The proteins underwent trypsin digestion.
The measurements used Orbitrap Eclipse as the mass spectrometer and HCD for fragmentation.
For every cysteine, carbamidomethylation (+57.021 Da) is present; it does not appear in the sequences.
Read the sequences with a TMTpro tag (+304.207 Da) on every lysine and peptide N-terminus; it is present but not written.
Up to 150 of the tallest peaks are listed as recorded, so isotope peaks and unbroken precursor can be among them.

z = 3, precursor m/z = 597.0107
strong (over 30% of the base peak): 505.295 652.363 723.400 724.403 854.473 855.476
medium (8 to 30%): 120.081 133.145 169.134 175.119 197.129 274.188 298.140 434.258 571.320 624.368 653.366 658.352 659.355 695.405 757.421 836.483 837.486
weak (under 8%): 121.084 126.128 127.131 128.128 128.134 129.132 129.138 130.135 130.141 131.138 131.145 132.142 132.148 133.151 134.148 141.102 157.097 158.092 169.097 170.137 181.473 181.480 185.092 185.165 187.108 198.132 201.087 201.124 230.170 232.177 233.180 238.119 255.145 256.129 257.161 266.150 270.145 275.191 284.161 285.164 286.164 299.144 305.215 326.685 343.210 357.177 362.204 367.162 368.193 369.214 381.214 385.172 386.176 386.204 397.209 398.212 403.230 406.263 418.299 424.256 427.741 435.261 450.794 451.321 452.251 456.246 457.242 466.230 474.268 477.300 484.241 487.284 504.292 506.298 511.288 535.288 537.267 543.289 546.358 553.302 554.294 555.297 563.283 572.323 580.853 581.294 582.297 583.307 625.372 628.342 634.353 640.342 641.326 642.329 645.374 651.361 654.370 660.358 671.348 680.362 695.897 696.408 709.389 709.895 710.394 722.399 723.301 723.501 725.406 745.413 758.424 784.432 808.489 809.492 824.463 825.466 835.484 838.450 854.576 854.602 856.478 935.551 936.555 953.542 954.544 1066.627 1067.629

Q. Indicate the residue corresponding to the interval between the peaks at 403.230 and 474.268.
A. gap=71.038; residue=alanine (A); residue mass=71.037

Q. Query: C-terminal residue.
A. Arginine (R)

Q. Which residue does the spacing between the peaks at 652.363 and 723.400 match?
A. Subtraction gives 71.037, which matches the residue mass of alanine (A) (71.037).

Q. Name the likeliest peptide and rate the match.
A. EAFAIVPVSPAEVR
Chance of being right: 99%

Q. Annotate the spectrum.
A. 120.08 immonium F, 121.08 immonium F iso1, 126.13 reporter, 127.13 reporter, 128.13 reporter, 128.13 reporter, 129.13 reporter, 129.14 reporter, 130.14 reporter, 130.14 reporter, 131.14 reporter, 131.15 reporter, 132.14 reporter, 132.15 reporter, 133.15 reporter, 133.15 reporter, 134.15 reporter, 141.10 int PA-CO, 157.10 int SP-CO, 158.09 y1-NH3, 169.10 int PA, 169.13 int VP-CO, 170.14 int VP-CO iso1, 175.12 y1, 185.09 int SP, 187.11 int VS, 197.13 int VP, 198.13 int VP iso1, 201.09 int AE, 238.12 int SPA-H2O, 256.13 int SPA, 257.16 y2-NH3, 266.15 int PVS-H2O, 274.19 y2, 275.19 y2 iso1, 284.16 int PVS, 285.16 int PVS iso1, 286.16 y5^2+, 298.14 int PAE, 299.14 int PAE iso1, 305.22 intact tag, 381.21 int PVSP, 385.17 int SPAE, 386.18 int SPAE iso1, 386.20 y3-NH3, 397.21 int PAEV, 398.21 int PAEV iso1, 403.23 y3, 406.26 a1, 427.74 y8^2+, 434.26 b1, 435.26 b1 iso1, 452.25 int PVSPA, 457.24 y4-NH3, 474.27 y4, 477.30 a2, 487.28 b2-H2O, 505.30 b2, 506.30 b2 iso1, 554.29 y5-NH3, 555.30 y5-NH3 iso1, 571.32 y5, 572.32 y5 iso1, 581.29 int PVSPAE, 582.30 int PVSPAE iso1, 624.37 a3, 625.37 a3 iso1, 634.35 b3-H2O, 640.34 y6-H2O, 641.33 y6-NH3, 642.33 y6-NH3 iso1, 652.36 b3, 653.37 b3 iso1, 654.37 b3 iso2, 658.35 y6, 659.36 y6 iso1, 660.36 y6 iso2, 695.41 a4, 696.41 a4 iso1, 723.40 b4, 724.40 b4 iso1, 725.41 b4 iso2, 757.42 y7, 758.42 y7 iso1, 808.49 a5, 809.49 a5 iso1, 836.48 b5, 837.49 b5 iso1, 854.47 y8, 855.48 y8 iso1, 856.48 y8 iso2, 935.55 b6, 936.56 b6 iso1, 953.54 y9, 954.54 y9 iso1, 1066.63 y10, 1067.63 y10 iso1

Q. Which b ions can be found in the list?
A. b1, b2, b3, b4, b5 and b6.